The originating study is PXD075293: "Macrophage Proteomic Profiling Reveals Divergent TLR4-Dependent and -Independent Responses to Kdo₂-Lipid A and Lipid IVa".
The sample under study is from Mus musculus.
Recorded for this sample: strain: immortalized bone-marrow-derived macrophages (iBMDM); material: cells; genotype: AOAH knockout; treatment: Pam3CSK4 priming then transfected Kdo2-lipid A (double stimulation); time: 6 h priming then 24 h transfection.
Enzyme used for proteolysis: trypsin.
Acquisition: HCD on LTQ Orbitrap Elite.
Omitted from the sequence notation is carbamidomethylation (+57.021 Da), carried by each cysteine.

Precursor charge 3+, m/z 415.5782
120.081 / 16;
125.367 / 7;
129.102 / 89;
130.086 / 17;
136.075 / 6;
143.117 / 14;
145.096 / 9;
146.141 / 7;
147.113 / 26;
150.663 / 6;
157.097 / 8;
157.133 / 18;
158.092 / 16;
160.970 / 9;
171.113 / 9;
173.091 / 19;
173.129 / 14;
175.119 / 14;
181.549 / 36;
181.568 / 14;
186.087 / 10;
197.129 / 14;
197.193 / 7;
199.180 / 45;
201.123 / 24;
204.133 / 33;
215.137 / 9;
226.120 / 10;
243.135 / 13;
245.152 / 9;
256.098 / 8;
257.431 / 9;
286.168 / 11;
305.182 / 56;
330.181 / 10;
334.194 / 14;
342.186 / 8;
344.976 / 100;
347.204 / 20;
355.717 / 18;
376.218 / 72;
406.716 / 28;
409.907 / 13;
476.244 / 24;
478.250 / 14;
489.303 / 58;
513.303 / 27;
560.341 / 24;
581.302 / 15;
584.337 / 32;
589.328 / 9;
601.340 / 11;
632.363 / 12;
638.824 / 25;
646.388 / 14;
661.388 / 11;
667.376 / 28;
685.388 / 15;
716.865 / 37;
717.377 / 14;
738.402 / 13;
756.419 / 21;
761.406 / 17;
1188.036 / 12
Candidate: KSSLPATAAAVTK
Posterior probability: 55%
Alternative assignments: KSSLPAATAAVTK, probability 20%
Two adjacent residues could be the other way round.
Measured neutral mass: 1243.713 Da
Matched peaks (top candidate):
129.10 → y1-H2O+
130.09 → y1-NH3+
147.11 → y1+
201.12 → y4-NH3++
245.15 → y5++
334.19 → b7-H2O++
409.91 → prec-NH3+++
489.30 → y5+
513.30 → b5+
560.34 → y6+
584.34 → b6+
661.39 → y7+
667.38 → b7-H2O+
685.39 → b7+
756.42 → b8+